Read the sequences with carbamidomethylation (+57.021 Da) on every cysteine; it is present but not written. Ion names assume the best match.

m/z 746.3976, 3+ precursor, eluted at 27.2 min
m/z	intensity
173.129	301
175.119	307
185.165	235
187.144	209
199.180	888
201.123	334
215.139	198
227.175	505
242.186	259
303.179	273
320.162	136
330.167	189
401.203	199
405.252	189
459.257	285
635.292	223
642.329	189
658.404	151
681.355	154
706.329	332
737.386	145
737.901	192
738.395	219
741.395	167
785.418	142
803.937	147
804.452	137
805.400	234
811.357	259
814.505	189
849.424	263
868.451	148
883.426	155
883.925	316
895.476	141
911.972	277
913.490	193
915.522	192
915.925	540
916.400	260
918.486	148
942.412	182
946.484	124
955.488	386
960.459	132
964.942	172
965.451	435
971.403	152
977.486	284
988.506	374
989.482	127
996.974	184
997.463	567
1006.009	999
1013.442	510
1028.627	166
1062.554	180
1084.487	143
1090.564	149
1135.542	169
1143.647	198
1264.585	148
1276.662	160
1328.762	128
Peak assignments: 658.404 y5, 814.505 y7, 915.522 y8, 1028.627 y9, 1143.647 y10, 1328.762 y12, 803.937 y14^2, 868.451 y15^2, 911.972 y16^2, 955.488 y17^2, 1006.009 y18^2, 1062.554 y19^2, 227.175 b2, 737.901 y13-NH3^2, 946.484 y17-H2O^2, 199.180 a2, 330.167 DLT internal
Candidate sequences:
1. LLTSSEDYGKDLTGVQNLRK (99%)
Bond coverage: 12 of 19

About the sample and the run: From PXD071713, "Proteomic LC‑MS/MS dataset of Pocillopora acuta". Sample species: Pocillopora acuta. Experimental condition: material: whole larvae (pool of 10); time: stage 4 settler. Proteolysis was carried out with trypsin. The instrument was Q Exactive HF, and the fragmentation method was HCD.